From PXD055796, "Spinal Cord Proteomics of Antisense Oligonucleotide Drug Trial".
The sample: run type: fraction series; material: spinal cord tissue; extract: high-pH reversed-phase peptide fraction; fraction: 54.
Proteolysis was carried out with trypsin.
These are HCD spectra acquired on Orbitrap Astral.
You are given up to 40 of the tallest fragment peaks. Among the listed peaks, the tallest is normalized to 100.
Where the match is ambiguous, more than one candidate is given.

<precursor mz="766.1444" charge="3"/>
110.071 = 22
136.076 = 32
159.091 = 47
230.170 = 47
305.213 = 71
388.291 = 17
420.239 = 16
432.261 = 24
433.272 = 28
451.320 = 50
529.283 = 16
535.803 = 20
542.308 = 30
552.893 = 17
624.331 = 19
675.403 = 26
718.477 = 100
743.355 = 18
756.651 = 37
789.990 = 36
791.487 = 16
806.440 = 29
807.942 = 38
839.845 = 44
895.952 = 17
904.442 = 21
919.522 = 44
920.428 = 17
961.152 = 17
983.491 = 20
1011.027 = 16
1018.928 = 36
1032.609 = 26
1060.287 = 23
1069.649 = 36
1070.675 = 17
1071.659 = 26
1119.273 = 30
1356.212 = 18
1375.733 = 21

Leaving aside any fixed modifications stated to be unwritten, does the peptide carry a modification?
Reportable modification: yes; a TMTpro tag on the N-terminus, a TMTpro tag on K8 and a TMTpro tag on K12.

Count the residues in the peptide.
It has 12 residues.

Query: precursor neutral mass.
Multiplying (m/z − 1.00728) by 3 gives a neutral mass of 2295.411 Da.

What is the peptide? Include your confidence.
#1 [TMTpro]-QLEMILNK[TMTpro]PGLK[TMTpro] | very strong, 99%

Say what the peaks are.
tag ion (305.213); b1 (433.272); y1 (451.320); b3 (675.403); y4 (718.477); b4 (806.440); b5 (919.522); b6 (1032.609)

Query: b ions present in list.
b1, b3, b4, b5 and b6.

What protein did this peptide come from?
Aldo-keto reductase family 1 member C1 (AKR1C1, Q04828), residues 172 to 183; number of other genes with the same peptide: 2.

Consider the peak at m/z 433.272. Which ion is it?
At m/z 433.272: b1, corresponding to the first residue (Q), charge 1+.